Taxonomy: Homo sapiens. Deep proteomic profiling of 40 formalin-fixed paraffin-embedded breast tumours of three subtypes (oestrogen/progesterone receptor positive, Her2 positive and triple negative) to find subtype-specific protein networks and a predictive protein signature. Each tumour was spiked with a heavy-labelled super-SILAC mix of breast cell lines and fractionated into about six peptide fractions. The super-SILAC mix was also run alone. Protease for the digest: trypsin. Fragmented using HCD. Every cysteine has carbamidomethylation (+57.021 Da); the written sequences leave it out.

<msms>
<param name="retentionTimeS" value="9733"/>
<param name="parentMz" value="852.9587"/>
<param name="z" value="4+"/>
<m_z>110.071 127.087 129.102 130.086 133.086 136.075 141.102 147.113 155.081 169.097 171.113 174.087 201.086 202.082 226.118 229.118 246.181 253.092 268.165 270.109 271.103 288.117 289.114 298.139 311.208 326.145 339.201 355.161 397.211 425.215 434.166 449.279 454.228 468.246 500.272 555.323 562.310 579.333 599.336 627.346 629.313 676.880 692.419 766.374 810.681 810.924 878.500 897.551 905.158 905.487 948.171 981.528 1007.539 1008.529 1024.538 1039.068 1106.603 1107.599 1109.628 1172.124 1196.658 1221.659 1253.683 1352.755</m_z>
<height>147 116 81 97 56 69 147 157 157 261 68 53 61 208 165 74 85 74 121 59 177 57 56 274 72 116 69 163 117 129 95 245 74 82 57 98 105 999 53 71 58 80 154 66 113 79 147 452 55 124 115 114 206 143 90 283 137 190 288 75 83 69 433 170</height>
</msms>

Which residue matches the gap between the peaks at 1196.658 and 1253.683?
Delta = 57.025; match: glycine (G) (residue mass 57.021).

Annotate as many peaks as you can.
m/z 110.071: Imm-H
m/z 127.087: internal GP-CO
m/z 129.102: y1-H2O
m/z 130.086: y1-NH3
m/z 141.102: internal PA-CO
m/z 147.113: y1
m/z 155.081: internal GP
m/z 169.097: internal PA
m/z 171.113: b2
m/z 201.086: internal AE
m/z 226.118: internal GPA
m/z 229.118: internal EV
m/z 246.181: y2
m/z 268.165: b3
m/z 270.109: internal ESA-H2O
m/z 288.117: internal ESA
m/z 298.139: internal PAE
m/z 311.208: a4
m/z 339.201: b4
m/z 355.161: internal GPAE
m/z 397.211: internal PAEV
m/z 449.279: y8++
m/z 468.246: b5
m/z 555.323: y10++
m/z 627.346: y12++
m/z 676.880: y13++
m/z 897.551: y8
m/z 905.158: y27+++
m/z 905.487: y18++
m/z 948.171: y28+++
m/z 981.528: y20-H2O++
m/z 1039.068: y21++
m/z 1107.599: y22++
m/z 1109.628: y10
m/z 1172.124: y23++
m/z 1196.658: y11
m/z 1221.659: y24++
m/z 1253.683: y12
m/z 1352.755: y13

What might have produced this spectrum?
IGPAEVESALVEHPAVAESAVVGSPDPIRGEVVK
Probability: 0.99

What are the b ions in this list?
b2, b3, b4 and b5.

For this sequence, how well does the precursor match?
Compared with the calculated m/z (852.9557), the error amounts to +3.5 ppm.

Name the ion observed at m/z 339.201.
Assignment for m/z 339.201: b4, i.e. the first 4 residues (IGPA), charge 1+.

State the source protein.
Acyl-coenzyme A synthetase ACSM1, mitochondrial (ACSM1, Q08AH1), residues 479 to 512.